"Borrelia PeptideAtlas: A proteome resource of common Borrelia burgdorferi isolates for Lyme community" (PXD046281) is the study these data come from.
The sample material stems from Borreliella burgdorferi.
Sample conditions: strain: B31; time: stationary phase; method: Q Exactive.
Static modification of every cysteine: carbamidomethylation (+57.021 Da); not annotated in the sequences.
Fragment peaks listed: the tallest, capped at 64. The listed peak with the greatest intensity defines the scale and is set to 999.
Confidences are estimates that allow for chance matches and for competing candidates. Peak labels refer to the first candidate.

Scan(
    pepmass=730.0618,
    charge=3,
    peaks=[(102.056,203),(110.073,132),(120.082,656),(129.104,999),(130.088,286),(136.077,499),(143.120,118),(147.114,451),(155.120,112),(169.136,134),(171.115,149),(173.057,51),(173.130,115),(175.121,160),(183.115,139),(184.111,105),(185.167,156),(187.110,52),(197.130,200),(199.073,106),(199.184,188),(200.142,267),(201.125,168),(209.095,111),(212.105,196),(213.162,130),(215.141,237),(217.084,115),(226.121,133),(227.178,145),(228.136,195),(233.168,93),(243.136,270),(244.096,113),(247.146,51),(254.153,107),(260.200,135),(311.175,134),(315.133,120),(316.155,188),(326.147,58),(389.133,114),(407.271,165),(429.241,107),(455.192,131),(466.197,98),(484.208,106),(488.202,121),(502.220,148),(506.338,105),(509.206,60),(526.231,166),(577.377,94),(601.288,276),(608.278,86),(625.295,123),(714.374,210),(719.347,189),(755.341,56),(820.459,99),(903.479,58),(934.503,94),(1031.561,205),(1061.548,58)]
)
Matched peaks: 147.114 y1, 260.200 y2, 407.271 y3, 506.338 y4, 577.377 y5, 820.459 y7, 934.503 y8, 1031.561 y9, 171.115 b2, 502.220 b5, 601.288 b6, 714.374 b7, 129.104 y1-H2O, 130.088 y1-NH3, 484.208 b5-H2O, 143.120 a2, 315.133 int. NEA, 316.155 int. TDV, 326.147 int. PNN, 389.133 int. GDTD, 429.241 int. TDVI, 455.192 int. PNNE, 526.231 int. PNNEA, 625.295 int. PNNEAV, 102.056 imm(E), 120.082 imm(F)
Hits: {"LGDTDVILELSPNNEAVFIK isolated at M+1": "90%"}
Mods: none
Molecular formula: C98H159N23O33
Monoisotopic mass: 2186.1471 Da
Explained intensity: 51%
Bond coverage: 12 of 19
Precursor neutral mass: 2187.164 Da (M+1 peak)